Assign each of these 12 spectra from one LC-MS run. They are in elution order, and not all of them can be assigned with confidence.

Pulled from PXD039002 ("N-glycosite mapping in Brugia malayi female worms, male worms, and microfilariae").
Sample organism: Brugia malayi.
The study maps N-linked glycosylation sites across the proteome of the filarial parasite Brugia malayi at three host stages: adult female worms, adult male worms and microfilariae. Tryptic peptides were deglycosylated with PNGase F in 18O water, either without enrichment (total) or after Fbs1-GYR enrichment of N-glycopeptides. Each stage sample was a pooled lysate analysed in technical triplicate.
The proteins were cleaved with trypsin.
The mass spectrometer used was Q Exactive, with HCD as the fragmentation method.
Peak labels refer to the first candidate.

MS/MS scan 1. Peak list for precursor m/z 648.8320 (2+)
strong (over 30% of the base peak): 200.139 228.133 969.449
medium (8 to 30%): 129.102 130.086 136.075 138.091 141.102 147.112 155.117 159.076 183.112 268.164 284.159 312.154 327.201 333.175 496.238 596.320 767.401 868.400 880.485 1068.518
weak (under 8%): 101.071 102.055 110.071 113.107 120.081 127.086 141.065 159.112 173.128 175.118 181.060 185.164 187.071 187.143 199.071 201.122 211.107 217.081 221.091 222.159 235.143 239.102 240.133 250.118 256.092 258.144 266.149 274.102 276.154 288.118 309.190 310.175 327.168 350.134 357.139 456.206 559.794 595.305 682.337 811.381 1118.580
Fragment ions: 147.112 -> y1, 276.154 -> y2, 333.175 -> y3, 496.238 -> y4, 595.305 -> y5, 682.337 -> y6, 811.381 -> y7, 868.400 -> y8, 969.449 -> y9, 1068.518 -> y10, 228.133 -> b2, 327.201 -> b3, 129.102 -> y1-H2O, 130.086 -> y1-NH3, 258.144 -> y2-H2O, 211.107 -> b2-NH3, 309.190 -> b3-H2O, 310.175 -> b3-NH3, 200.139 -> a2, 141.065 -> int. TG-H2O, 159.076 -> int. TG, 173.128 -> int. VT-CO, 183.112 -> int. VT-H2O, 187.071 -> int. GE, 199.071 -> int. ES-H2O, 201.122 -> int. VT, 217.081 -> int. ES, 221.091 -> int. YG, 256.092 -> int. GES-H2O, 274.102 -> int. GES, 288.118 -> int. TGE, 350.134 -> int. YGE, 102.055 -> E immonium, 136.075 -> Y immonium
Putative peptide: NLVTGESVYGEK as its M+1 isotope
Estimated confidence: 99%
Molecular formula: C56H90N14O21
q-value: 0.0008
From protein: rRNA 2'-O-methyltransferase fibrillarin (bma-fib-1, A0A0K0IZC8)
Observed mass: 1295.649 Da (M+1 peak)

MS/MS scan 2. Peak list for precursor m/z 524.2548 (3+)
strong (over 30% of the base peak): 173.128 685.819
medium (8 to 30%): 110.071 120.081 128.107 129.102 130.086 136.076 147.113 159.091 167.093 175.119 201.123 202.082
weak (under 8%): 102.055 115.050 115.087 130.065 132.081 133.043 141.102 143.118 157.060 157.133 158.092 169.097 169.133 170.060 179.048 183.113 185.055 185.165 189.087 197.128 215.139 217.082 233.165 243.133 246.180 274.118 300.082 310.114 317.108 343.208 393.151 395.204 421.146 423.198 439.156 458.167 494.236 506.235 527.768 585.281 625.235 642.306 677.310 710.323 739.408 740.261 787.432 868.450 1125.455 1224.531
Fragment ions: 147.113 -> y1, 246.180 -> y2, 739.408 -> y6, 868.450 -> y7, 527.768 -> y8++, 585.281 -> y9++, 642.306 -> y10++, 685.819 -> y11++, 201.123 -> b2, 129.102 -> y1-H2O, 130.086 -> y1-NH3, 677.310 -> y11-NH3++, 183.113 -> b2-H2O, 173.128 -> a2, 202.082 -> int. SN, 310.114 -> int. DH[Carbamidomethyl], 317.108 -> int. SND, 421.146 -> int. EDH[Carbamidomethyl]-H2O, 423.198 -> int. DH[Carbamidomethyl]L, 439.156 -> int. EDH[Carbamidomethyl], 494.236 -> int. DH[Carbamidomethyl]LA, 625.235 -> int. WEDH[Carbamidomethyl], 102.055 -> E immonium, 110.071 -> H immonium, 159.091 -> W immonium
Putative peptide: SLSNDWEDH[Carbamidomethyl]LAVK
Estimated confidence: 70%
Observed mass: 1569.743 Da

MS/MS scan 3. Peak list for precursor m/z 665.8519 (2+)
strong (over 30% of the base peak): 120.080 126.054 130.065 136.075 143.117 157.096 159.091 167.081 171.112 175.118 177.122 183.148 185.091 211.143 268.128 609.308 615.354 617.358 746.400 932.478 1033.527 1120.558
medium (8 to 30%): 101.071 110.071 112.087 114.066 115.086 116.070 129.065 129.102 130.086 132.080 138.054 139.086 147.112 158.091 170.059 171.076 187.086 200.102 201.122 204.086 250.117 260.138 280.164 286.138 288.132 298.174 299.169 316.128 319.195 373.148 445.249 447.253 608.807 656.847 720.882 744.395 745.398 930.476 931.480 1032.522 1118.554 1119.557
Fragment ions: 175.118 -> y1, 445.249 -> y4, 615.354 -> y6, 744.395 -> y7, 930.476 -> y8, 1118.554 -> y10, 211.143 -> b2, 298.174 -> b3, 158.091 -> y1-NH3, 280.164 -> b3-H2O, 183.148 -> a2, 101.071 -> Q immonium, 112.087 -> R-NH3 immonium, 159.091 -> W immonium, 745.398 -> y7 13C, 746.400 -> y7 13C2, 931.480 -> y8 13C, 932.478 -> y8 13C2, 1119.557 -> y10 13C, 1120.558 -> y10 13C2
Putative peptide: LPSTWEGIQAAR as its M+2 isotope
Estimated confidence: 90%
Molecular formula: C59H93N17O18
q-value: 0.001
From protein: Transaldolase (bma-tald-1, A0A0K0IZT0)
Observed mass: 1329.689 Da (M+2 peak)

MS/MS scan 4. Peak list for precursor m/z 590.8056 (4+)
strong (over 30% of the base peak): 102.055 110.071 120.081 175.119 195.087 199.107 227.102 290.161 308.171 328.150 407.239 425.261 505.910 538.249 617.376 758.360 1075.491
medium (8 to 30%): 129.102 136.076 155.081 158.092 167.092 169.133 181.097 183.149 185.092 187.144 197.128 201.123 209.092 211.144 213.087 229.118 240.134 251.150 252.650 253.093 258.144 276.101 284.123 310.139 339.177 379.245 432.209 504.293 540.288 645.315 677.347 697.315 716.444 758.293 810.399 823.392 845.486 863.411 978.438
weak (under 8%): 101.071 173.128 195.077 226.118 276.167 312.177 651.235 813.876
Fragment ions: 175.119 -> y1, 312.177 -> y2, 425.261 -> y3, 540.288 -> y4, 677.347 -> y5, 339.177 -> y5++, 863.411 -> y7, 432.209 -> y7++, 978.438 -> y8, 1075.491 -> y9, 538.249 -> y9++, 645.315 -> y11++, 758.360 -> y13++, 505.910 -> y13+++, 195.087 -> b2, 308.171 -> b3, 407.239 -> b4, 504.293 -> b5, 252.650 -> b5++, 617.376 -> b6, 716.444 -> b7, 845.486 -> b8, 158.092 -> y1-NH3, 813.876 -> y14-H2O++, 290.161 -> b3-H2O, 167.092 -> a2, 379.245 -> a4, 169.133 -> int. VP-CO, 183.149 -> int. PI-CO, 185.092 -> int. PD-CO, 197.128 -> int. VP, 199.107 -> int. EP-CO, 201.123 -> int. VE-CO, 209.092 -> int. EP-H2O, 211.144 -> int. PI, 213.087 -> int. PD, 227.102 -> int. EP, 229.118 -> int. VE, 251.150 -> int. LH, 253.093 -> int. HD, 310.139 -> int. PET-H2O, 328.150 -> int. PET, 651.235 -> int. PDGEHD, 102.055 -> E immonium, 110.071 -> H immonium
Putative peptide: HGLVPIVEPETLPDGEHDLHR
Estimated confidence: 99%
Molecular formula: C104H162N30O33
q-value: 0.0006
From protein: Fructose-bisphosphate aldolase (bma-aldo-1, A0A0H5S7G0)
Observed mass: 2359.193 Da

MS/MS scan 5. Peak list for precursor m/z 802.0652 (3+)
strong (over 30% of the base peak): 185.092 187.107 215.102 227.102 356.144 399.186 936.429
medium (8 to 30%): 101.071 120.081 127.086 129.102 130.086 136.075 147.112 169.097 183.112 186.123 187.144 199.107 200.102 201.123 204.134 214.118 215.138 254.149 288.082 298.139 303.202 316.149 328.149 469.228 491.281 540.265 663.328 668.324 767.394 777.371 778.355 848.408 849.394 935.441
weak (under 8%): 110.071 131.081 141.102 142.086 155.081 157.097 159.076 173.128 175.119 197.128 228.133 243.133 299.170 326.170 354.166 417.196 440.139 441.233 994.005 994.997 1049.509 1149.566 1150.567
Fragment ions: 147.112 -> y1, 204.134 -> y2, 303.202 -> y3, 491.281 -> y5, 663.328 -> y7, 778.355 -> y8, 849.394 -> y9, 936.429 -> y10, 1049.509 -> y11, 215.102 -> b2, 316.149 -> b3, 417.196 -> b4, 129.102 -> y1-H2O, 130.086 -> y1-NH3, 186.123 -> y2-H2O, 298.139 -> b3-H2O, 399.186 -> b4-H2O, 187.107 -> a2, 288.082 -> int. N[Deamidated]GD, 299.170 -> int. AQV, 328.149 -> int. TPE, 356.144 -> int. PEE, 469.228 -> int. PEEI, 540.265 -> int. PEEIA, 668.324 -> int. PEEIAQ, 101.071 -> Q immonium
Putative peptide: DVTTPEEIAQVATISAN[Deamidated]GDSTVGK
Estimated confidence: 85%
Molecular formula: C100H166N26O42
Observed mass: 2403.174 Da

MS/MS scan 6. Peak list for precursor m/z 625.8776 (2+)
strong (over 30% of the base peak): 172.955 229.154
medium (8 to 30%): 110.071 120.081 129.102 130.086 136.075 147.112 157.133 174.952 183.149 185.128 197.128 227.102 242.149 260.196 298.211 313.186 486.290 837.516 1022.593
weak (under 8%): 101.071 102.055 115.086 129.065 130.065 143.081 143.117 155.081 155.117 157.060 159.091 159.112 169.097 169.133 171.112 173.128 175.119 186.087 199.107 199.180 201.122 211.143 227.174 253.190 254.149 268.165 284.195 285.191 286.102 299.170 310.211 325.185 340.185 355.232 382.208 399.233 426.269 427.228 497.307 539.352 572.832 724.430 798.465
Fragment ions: 229.154 -> y2, 185.128 -> b2, 298.211 -> b3, 539.352 -> b6, 724.430 -> b9, 837.516 -> b10, 1022.593 -> b12, 211.143 -> y2-H2O, 340.185 -> y3-NH3, 157.133 -> a2, 186.087 -> int. AGG, 242.149 -> int. LGA, 284.195 -> int. LLG, 299.170 -> int. IGQ, 313.186 -> int. LGAA, 355.232 -> int. ALLG, 101.071 -> Q immonium
Putative peptide: IALLGAAGGIGQPL
Estimated confidence: 85%
Molecular formula: C57H99N15O16
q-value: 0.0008
From protein: Malate dehydrogenase (bma-mdh-2, A0A0H5SP26)
Observed mass: 1249.741 Da

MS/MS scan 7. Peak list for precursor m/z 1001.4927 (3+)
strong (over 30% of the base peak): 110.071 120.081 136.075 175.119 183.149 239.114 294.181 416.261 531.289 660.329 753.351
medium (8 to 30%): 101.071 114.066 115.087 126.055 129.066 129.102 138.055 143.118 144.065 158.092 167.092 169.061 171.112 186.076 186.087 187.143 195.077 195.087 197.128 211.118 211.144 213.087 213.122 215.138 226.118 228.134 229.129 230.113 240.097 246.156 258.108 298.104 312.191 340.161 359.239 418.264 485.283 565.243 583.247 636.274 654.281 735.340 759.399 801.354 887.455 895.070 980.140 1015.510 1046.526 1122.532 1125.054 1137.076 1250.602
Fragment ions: 175.119 -> y1, 246.156 -> y2, 359.239 -> y3, 416.261 -> y4, 531.289 -> y5, 660.329 -> y6, 759.399 -> y7, 887.455 -> y8, 1015.510 -> y9, 1125.054 -> y21++, 239.114 -> b2, 340.161 -> b3, 583.247 -> b5, 654.281 -> b6, 753.351 -> b7, 158.092 -> y1-NH3, 229.129 -> y2-NH3, 636.274 -> b6-H2O, 735.340 -> b7-H2O, 1046.526 -> b10-H2O, 211.118 -> a2, 143.118 -> int. AV-CO, 171.112 -> int. AV, 183.149 -> int. PL-CO, 186.087 -> int. GQ, 187.143 -> int. LT-CO, 197.128 -> int. VP, 211.144 -> int. PL, 215.138 -> int. LT, 228.134 -> int. QV, 230.113 -> int. TQ, 240.097 -> int. QE-H2O, 258.108 -> int. QE, 294.181 -> int. PLT-H2O, 312.191 -> int. PLT, 101.071 -> Q immonium, 110.071 -> H immonium, 120.081 -> F immonium, 136.075 -> Y immonium
Putative peptide: THTQDAVPLTLGQEFGGYAQQVEN[Deamidated]GIAR as its M+1 isotope
Estimated confidence: 90%
Molecular formula: C130H201N37O45
From protein: fumarate hydratase (Bma-fum-1, A0A4E9FCM9)
Observed mass: 3001.456 Da (M+1 peak)

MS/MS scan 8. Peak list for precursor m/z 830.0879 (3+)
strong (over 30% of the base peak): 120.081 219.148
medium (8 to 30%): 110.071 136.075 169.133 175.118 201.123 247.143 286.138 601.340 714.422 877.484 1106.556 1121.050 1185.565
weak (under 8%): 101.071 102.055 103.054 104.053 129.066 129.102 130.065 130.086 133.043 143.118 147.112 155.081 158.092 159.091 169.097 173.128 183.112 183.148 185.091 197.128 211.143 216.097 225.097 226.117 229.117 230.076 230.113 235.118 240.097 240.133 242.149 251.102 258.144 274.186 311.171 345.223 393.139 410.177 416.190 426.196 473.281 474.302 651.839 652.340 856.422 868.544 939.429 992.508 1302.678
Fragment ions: 175.118 -> y1, 274.186 -> y2, 345.223 -> y3, 473.281 -> y4, 601.340 -> y5, 714.422 -> y6, 877.484 -> y7, 992.508 -> y8, 1106.556 -> y9, 1302.678 -> y11, 651.839 -> y11++, 856.422 -> y15++, 1121.050 -> y20++, 247.143 -> b2, 1185.565 -> b11, 158.092 -> y1-NH3, 219.148 -> a2, 169.133 -> int. PV-CO, 197.128 -> int. PV, 225.097 -> int. HS, 226.117 -> int. QP, 230.076 -> int. ND, 242.149 -> int. IQ, 286.138 -> int. DGL, 311.171 -> int. PVN, 393.139 -> int. NDY, 410.177 -> int. HSGQ, 426.196 -> int. PVND, 101.071 -> Q immonium, 104.053 -> M immonium, 110.071 -> H immonium, 120.081 -> F immonium, 136.075 -> Y immonium, 652.340 -> y11++ 13C
Putative peptide: FVDGLMIHSGQPVNDYIQQAVR as its M+1 isotope
Estimated confidence: 99%
Molecular formula: C110H171N31O33S
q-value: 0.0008
From protein: 40S ribosomal protein S3 (bma-rps-3, A0A0J9XU21)
Observed mass: 2487.242 Da (M+1 peak)

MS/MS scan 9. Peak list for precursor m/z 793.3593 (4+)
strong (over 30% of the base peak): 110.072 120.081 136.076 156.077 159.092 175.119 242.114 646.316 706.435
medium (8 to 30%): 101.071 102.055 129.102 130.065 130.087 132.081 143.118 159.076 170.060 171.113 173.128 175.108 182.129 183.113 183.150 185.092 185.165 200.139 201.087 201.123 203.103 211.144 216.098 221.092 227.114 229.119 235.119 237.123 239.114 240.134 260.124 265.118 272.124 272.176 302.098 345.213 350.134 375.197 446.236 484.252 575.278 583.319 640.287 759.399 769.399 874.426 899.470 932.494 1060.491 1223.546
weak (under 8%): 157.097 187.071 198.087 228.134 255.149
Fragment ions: 175.119 -> y1, 375.197 -> y3, 446.236 -> y4, 575.278 -> y5, 646.316 -> y6, 759.399 -> y7, 874.426 -> y8, 1060.491 -> y10, 1223.546 -> y11, 640.287 -> b10++, 272.176 -> a2, 159.076 -> int. GE-CO, 187.071 -> int. GE, 198.087 -> int. NT-H2O, 201.087 -> int. AE, 201.123 -> int. VE-CO, 216.098 -> int. NT, 221.092 -> int. YG, 229.119 -> int. VE, 237.123 -> int. TY-CO, 265.118 -> int. TY, 272.124 -> int. AEA, 302.098 -> int. GED, 350.134 -> int. YGE, 101.071 -> Q immonium, 102.055 -> E immonium, 110.072 -> H immonium, 120.081 -> F immonium, 136.076 -> Y immonium, 159.092 -> W immonium
Putative peptide: WLQEHNVENEFGNTFTYGEDIAEAAER as its M+1 isotope
Estimated confidence: 90%
Molecular formula: C139H197N37O49
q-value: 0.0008
Observed mass: 3169.408 Da (M+1 peak)

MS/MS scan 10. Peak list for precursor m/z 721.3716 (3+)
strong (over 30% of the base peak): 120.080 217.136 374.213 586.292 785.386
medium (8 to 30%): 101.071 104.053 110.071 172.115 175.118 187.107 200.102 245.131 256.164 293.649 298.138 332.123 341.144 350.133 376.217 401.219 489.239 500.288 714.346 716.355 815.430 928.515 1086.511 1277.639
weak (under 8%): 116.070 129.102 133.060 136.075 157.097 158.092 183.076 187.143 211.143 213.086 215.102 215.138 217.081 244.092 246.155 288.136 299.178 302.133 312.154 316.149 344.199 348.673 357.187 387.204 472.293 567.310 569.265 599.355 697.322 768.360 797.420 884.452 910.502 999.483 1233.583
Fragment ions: 175.118 -> y1, 246.155 -> y2, 374.213 -> y3, 489.239 -> y4, 586.292 -> y5, 293.649 -> y5++, 714.346 -> y6, 785.386 -> y7, 884.452 -> y8, 999.483 -> y9, 1086.511 -> y10, 1233.583 -> y11, 245.131 -> b2, 344.199 -> b3, 401.219 -> b4, 500.288 -> b5, 599.355 -> b6, 815.430 -> b8, 928.515 -> b9, 1277.639 -> b12, 158.092 -> y1-NH3, 357.187 -> y3-NH3, 569.265 -> y5-NH3, 697.322 -> y6-NH3, 348.673 -> y6-H2O++, 768.360 -> y7-NH3, 797.420 -> b8-H2O, 910.502 -> b9-H2O, 217.136 -> a2, 472.293 -> a5, 129.102 -> int. VG-CO, 157.097 -> int. VG, 187.107 -> int. VD-CO, 187.143 -> int. TI-CO, 200.102 -> int. AQ, 213.086 -> int. PD, 215.102 -> int. VD, 215.138 -> int. TI, 217.081 -> int. DT, 244.092 -> int. DQ, 256.164 -> int. VGV, 298.138 -> int. VDT-H2O, 302.133 -> int. SDV, 316.149 -> int. VDT, 332.123 -> int. FSD-H2O, 341.144 -> int. QPD, 350.133 -> int. FSD, 101.071 -> Q immonium, 104.053 -> M immonium, 120.080 -> F immonium
Putative peptide: MLVGVVDTIFSDVAQPDQAR as its M+1 isotope
Estimated confidence: 99%
Molecular formula: C94H153N25O31S
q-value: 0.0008
From protein: rRNA 2'-O-methyltransferase fibrillarin (bma-fib-1, A0A0K0IZC8)
Observed mass: 2161.093 Da (M+1 peak)

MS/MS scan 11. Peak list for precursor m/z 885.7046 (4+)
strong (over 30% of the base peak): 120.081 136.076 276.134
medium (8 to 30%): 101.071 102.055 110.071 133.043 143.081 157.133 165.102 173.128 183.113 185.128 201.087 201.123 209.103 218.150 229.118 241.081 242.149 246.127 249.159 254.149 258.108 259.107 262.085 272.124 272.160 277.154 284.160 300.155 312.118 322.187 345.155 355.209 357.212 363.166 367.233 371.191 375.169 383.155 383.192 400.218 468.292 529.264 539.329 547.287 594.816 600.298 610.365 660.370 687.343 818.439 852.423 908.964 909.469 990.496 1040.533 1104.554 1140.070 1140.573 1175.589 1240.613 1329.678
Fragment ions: 218.150 -> y2, 355.209 -> y3, 468.292 -> y4, 539.329 -> y5, 610.365 -> y6, 1329.678 -> y12, 852.423 -> y15++, 908.964 -> y16++, 990.496 -> y17++, 1104.554 -> y19++, 1140.070 -> y20++, 1175.589 -> y21++, 276.134 -> b2, 363.166 -> b3, 547.287 -> b5, 660.370 -> b6, 818.439 -> b8, 201.123 -> y2-NH3, 259.107 -> b2-NH3, 345.155 -> b3-H2O, 143.081 -> int. AA, 157.133 -> int. LA-CO, 185.128 -> int. LA, 201.087 -> int. EA, 209.103 -> int. HA, 229.118 -> int. EV, 242.149 -> int. LQ, 249.159 -> int. YL-CO, 254.149 -> int. SLA-H2O, 258.108 -> int. QE, 262.085 -> int. TC[Carbamidomethyl], 272.124 -> int. EAA, 272.160 -> int. SLA, 277.154 -> int. YL, 300.155 -> int. AEV, 322.187 -> int. AIH, 371.191 -> int. LQE, 375.169 -> int. LTC[Carbamidomethyl], 400.218 -> int. QSLA, 101.071 -> Q immonium, 102.055 -> E immonium, 110.071 -> H immonium, 120.081 -> F immonium, 133.043 -> C(cam) immonium, 136.076 -> Y immonium, 909.469 -> y16++ 13C, 1140.573 -> y20++ 13C
Putative peptide: FQSLAISALQEAAEVYLTC[Carbamidomethyl]LFEDTNLAAIHAK as its M+2 isotope
Estimated confidence: 99%
Molecular formula: C159H249N39O50S
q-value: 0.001
From protein: Bm12920 (Bm1_49345, A0A1I9G623)
Observed mass: 3538.789 Da (M+2 peak)

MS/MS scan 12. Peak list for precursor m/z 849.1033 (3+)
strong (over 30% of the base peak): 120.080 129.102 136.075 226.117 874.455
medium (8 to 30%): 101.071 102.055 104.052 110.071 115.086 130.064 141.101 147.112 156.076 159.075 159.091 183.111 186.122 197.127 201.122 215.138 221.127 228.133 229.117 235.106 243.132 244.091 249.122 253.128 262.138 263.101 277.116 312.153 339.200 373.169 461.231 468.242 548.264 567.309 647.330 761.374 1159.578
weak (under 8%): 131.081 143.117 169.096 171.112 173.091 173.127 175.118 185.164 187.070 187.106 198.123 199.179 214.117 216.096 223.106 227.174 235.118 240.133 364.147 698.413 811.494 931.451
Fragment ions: 147.112 -> y1, 262.138 -> y2, 461.231 -> y4, 548.264 -> y5, 647.330 -> y6, 761.374 -> y7, 874.455 -> y8, 1159.578 -> y11, 373.169 -> y3-NH3, 129.102 -> a2, 244.091 -> int. AN[Deamidated]G, 339.200 -> int. PQI, 364.147 -> int. TFD, 468.242 -> int. PQIE, 567.309 -> int. PQIEV, 101.071 -> Q immonium, 102.055 -> E immonium, 120.080 -> F immonium
Putative peptide: GVPQIEVTFDIDAN[Deamidated]GILNVSAQDK as its M+1 isotope
Estimated confidence: 85%
Molecular formula: C111H178N28O40
Observed mass: 2544.288 Da (M+1 peak)